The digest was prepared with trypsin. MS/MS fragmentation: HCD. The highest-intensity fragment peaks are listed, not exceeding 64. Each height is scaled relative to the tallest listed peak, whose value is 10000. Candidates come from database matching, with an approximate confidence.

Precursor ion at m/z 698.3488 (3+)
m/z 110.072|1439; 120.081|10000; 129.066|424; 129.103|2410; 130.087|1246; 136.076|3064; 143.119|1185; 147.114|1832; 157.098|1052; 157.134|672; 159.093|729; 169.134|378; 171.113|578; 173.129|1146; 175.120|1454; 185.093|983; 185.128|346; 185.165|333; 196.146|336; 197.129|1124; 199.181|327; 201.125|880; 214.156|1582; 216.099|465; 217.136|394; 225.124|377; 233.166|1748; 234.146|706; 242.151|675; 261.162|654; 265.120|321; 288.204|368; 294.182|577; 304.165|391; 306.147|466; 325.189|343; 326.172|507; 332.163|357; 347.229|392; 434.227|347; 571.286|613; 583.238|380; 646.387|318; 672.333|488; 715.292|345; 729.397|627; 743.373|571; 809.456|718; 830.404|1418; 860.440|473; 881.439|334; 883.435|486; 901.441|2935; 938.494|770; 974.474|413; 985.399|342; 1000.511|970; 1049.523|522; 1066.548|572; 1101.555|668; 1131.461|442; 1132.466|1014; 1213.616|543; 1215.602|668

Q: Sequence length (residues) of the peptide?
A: The peptide has 20 residues.

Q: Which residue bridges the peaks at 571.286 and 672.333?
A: For a gap of 101.047, the match is threonine (T), with residue mass 101.048.

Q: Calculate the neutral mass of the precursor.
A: M = (m/z − 1.00728) × 3 = 2092.025 Da.

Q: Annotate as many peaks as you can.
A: 110.072: H immonium | 120.081: F immonium | 129.103: y1-H2O | 130.087: y1-NH3 | 143.119: int. VA-CO | 147.114: y1 | 171.113: int. VA | 173.129: int. TV-CO | 201.125: int. TV | 214.156: a2 | 216.099: int. NT | 225.124: b2-NH3 | 242.151: b2 | 306.147: int. TGF | 325.189: b3-H2O | 326.172: b3-NH3 | 434.227: y4 | 571.286: y5 | 672.333: y6 | 729.397: b7-H2O | 743.373: y7 | 830.404: y8 | 860.440: b8-H2O | 883.435: y9-H2O | 901.441: y9 | 974.474: b9-H2O | 1000.511: y10 | 1101.555: y11 | 1215.602: y12

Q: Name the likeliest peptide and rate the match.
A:
1. QLTVTGFMNTVASATHDATK (prob. 99%)

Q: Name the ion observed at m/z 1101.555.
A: m/z 1101.555 is labelled y11, which refers to the last 11 residues (TVASATHDATK), charge 1+.